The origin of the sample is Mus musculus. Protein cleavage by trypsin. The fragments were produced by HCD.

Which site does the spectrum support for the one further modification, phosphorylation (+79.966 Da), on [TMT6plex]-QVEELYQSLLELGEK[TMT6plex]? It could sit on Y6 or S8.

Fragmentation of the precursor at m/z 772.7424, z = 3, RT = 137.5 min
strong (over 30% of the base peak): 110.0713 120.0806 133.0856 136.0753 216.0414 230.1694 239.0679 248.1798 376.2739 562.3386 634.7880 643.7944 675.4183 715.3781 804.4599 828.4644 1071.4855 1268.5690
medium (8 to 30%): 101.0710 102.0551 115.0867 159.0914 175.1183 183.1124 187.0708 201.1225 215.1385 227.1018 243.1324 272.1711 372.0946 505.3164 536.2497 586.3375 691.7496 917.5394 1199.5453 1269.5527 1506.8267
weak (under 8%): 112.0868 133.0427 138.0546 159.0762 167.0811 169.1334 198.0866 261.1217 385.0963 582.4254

The fragment evidence, b6 at 1071.4855 and b7 at 1199.5453, agrees with Y6 but not with S8. So it is Y6: [TMT6plex]-QVEELY[Phospho]QSLLELGEK[TMT6plex].

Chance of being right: 0.99
Peak labels:
376.27 → y1
505.32 → y2
562.34 → y3
675.42 → y4
804.46 → y5
917.54 → y6
586.34 → b3
715.38 → b4
828.46 → b5
1071.49 → b6
1199.55 → b7
1268.57 → b8-H2O
1269.55 → b8-NH3
159.08 → GE-CO internal
183.11 → SL-H2O internal
187.07 → GE internal
201.12 → SL internal
215.14 → EL-CO internal
243.13 → EL internal
372.09 → Y[Phospho]Q internal
101.07 → Q immonium
102.06 → E immonium
136.08 → Y immonium
216.04 → Y(ph) immonium
230.17 → cleaved tag